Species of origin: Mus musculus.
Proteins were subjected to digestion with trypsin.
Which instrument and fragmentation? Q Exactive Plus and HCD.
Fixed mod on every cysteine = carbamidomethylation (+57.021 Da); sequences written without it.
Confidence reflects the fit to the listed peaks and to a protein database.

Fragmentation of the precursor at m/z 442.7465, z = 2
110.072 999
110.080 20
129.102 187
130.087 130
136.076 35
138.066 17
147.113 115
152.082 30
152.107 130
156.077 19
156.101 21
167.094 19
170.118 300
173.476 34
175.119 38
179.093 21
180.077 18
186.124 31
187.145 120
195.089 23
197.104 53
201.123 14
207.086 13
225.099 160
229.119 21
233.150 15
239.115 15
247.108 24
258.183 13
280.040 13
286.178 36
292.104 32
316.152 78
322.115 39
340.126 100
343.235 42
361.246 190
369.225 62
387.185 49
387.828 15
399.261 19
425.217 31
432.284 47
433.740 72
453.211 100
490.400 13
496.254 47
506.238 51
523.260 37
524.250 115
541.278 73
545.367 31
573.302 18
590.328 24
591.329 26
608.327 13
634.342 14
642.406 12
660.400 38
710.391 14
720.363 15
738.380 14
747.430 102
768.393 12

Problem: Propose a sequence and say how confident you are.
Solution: {"HSDLAK(+86.04)K": 0.90}

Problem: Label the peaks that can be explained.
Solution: 110.072: Imm-H, 361.246: y2, 129.102: y1-H2O, 225.099: b2, 130.087: y1-NH3, 147.113: y1, 524.250: b5, 747.430: y6, 453.211: b4, 340.126: b3, 316.152: internal SDL, 433.740: precursor-H2O++, 197.104: a2, 506.238: b5-H2O, 496.254: a5, 432.284: y3, 343.235: y2-H2O, 322.115: b3-H2O, 660.400: y5, 286.178: internal AK(+86.04), 545.367: y4, 425.217: a4, 229.119: internal DL, 399.261: internal LAK(+86.04), 720.363: b6-H2O, 738.380: b6, 201.123: internal DL-CO, 207.086: b2-H2O, 258.183: internal AK(+86.04)-CO

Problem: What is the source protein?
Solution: Rabphilin-3A (Rph3a, P47708), residues 614 to 620.

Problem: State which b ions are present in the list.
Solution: b2, b3, b4, b5 and b6.

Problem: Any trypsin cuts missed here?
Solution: None were missed.

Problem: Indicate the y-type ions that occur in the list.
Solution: y1, y2, y3, y4, y5 and y6.